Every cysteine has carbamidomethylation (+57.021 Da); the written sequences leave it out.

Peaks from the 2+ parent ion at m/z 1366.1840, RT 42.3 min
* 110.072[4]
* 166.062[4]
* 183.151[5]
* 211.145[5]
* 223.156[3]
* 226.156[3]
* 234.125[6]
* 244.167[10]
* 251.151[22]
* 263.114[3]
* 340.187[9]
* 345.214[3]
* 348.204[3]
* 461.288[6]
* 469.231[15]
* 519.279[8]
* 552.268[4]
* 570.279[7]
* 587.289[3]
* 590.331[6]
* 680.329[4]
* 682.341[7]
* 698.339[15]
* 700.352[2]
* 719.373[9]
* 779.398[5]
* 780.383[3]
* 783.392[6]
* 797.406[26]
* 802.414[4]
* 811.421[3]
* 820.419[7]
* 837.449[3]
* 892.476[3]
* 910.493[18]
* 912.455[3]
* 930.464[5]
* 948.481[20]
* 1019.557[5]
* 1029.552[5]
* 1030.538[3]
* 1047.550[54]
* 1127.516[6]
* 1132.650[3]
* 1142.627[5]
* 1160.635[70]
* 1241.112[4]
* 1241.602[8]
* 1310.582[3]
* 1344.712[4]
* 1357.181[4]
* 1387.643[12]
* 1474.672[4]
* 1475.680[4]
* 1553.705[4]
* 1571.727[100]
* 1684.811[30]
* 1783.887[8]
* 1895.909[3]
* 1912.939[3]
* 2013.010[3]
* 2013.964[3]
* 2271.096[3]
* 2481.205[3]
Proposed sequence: LHPIEETQVIPSPYSQETYSSTPK
ID confidence: 0.99
Modified residues: none
Calculated mass: 2730.3388 Da
Protein's organism: Homo sapiens
Stretches of unproven order: L1-H2, P13-Y14, S15-E17, P23-K24
Fragment annotation:
110.072	Imm-H
183.151	internal-PI-CO
211.145	internal-PI
223.156	a(2)+
226.156	y(2)-H2O+
244.167	y(2)+
251.151	b(2)+
340.187	internal-PIE
345.214	y(3)+
348.204	b(3)+
461.288	b(4)+
469.231	internal-PIEE
519.279	y(5)+
570.279	internal-PIEET
590.331	b(5)+
682.341	y(6)+
698.339	internal-PIEETQ
719.373	b(6)+
783.392	y(7)+
802.414	b(7)-H2O+
820.419	b(7)+
930.464	b(8)-H2O+
948.481	b(8)+
1019.557	a(9)+
1047.550	b(9)+
1127.516	y(10)+
1142.627	b(10)-H2O+
1160.635	b(10)+
1241.112	y(22)++
1344.712	b(12)+
1357.181	prec-H2O++
1387.643	y(12)+
1474.672	y(13)+
1475.680	y(13)+ isotope
1553.705	y(14)-H2O+
1571.727	y(14)+
1684.811	y(15)+
1783.887	y(16)+
2271.096	y(20)+
2481.205	y(22)+

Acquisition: The origin of the sample is Homo sapiens. Cleaved with trypsin. Fragmentation method: HCD.